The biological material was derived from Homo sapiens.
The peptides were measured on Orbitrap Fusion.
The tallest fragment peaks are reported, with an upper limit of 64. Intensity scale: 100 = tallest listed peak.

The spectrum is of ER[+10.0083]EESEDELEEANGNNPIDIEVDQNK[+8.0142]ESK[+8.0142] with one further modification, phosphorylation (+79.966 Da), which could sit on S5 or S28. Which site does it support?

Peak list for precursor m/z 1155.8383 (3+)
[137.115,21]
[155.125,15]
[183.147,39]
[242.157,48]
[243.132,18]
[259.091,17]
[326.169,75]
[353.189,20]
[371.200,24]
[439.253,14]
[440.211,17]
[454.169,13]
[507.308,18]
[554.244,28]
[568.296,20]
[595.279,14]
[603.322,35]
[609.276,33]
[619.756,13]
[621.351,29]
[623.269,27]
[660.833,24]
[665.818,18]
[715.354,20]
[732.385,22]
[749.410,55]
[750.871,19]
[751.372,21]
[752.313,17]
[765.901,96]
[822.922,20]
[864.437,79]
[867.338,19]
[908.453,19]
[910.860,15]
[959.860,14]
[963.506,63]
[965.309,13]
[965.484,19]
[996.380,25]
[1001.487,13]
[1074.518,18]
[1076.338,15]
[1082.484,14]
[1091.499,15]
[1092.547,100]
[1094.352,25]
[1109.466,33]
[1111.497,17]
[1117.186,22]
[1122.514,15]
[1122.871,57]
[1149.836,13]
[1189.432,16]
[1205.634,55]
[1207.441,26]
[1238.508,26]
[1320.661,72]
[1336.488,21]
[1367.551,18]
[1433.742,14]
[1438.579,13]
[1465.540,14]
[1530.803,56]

ER[+10.0083]EES[+79.9663]EDELEEANGNNPIDIEVDQNK[+8.0142]ESK[+8.0142], with S5 as the site. Ion(s) y13²⁺ at 765.901, y7 at 864.437 and y9 at 1092.547: match for S5, no match for S28.

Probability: 0.99
Interpreted peaks:
155.125  y1
242.157  y2
371.200  y3
507.308  y4
621.351  y5
749.410  y6
864.437  y7
963.506  y8
1092.547  y9
1205.634  y10
603.322  y10²⁺
1320.661  y11
660.833  y11²⁺
1433.742  y12
1530.803  y13
765.901  y13²⁺
822.922  y14²⁺
908.453  y16²⁺
965.484  y17²⁺
554.244  b4
965.309  b7
1094.352  b8
1207.441  b9
1336.488  b10
137.115  y1-H2O
353.189  y3-H2O
732.385  y6-NH3
623.269  b5-H3PO4
752.313  b6-H3PO4
867.338  b7-H3PO4
996.380  b8-H3PO4
1076.338  b8-H2O
1109.466  b9-H3PO4
1189.432  b9-H2O
1238.508  b10-H3PO4
619.756  b10-H3PO4²⁺
1367.551  b11-H3PO4
1438.579  b12-H3PO4
1149.836  p-H2O³⁺
243.132  int(EL)
259.091  int(EE)
326.169  int(PID)
439.253  int(PIDI)
440.211  int(NPID)
568.296  int(PIDIE)